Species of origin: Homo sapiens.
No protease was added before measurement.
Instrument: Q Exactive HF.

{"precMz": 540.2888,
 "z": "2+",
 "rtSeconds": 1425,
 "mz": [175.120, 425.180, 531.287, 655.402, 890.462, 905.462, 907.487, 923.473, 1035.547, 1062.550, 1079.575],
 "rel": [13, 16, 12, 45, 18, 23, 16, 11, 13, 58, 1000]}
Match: ATHDNPLRR [0.90]
Calculated mass: 1078.5632 Da | Explained intensity: 93% | Bonds covered: 3 of 8 | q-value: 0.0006 | Observed mass: 1078.563 Da
Ion assignments: 175.120: y1 +R; 655.402: y5; 907.487: y7 +HD; 425.180: b4; 905.462: b8; 890.462: y7-NH3; 531.287: prec-H2O++; 1079.575: prec